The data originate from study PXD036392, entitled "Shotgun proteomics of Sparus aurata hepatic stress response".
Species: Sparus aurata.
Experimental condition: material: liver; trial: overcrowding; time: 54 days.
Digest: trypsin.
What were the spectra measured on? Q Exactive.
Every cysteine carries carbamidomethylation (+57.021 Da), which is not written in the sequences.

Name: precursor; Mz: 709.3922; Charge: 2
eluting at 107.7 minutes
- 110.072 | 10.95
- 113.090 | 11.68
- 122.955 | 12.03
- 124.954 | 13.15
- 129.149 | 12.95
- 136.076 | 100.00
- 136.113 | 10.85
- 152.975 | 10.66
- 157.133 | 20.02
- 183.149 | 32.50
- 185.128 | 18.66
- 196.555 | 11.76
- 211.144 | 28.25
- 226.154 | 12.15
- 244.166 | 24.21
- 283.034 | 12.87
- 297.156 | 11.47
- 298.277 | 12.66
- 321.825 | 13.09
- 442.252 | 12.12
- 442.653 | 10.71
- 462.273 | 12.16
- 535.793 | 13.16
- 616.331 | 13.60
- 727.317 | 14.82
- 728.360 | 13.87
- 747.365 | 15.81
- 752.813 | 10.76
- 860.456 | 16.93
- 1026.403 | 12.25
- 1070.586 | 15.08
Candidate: ALYPIIMGSEVPK
Match probability: 99%
Molecular formula: C66H108N14O18S
Precursor mass error: +0.8 ppm
Matched intensity: 57%
Backbone bonds with an ion: 6 of 12
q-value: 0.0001
Protein match: glutathione transferase (gstt1a, A0A671X715)
Measured neutral mass: 1416.770 Da
Ion assignments:
136.08,Imm-Y
157.13,a2
183.15,PI-CO internal
185.13,b2
211.14,PI internal
226.15,y2-H2O
244.17,y2
535.79,y10²⁺
616.33,y6
747.37,y7
860.46,y8
1070.59,y10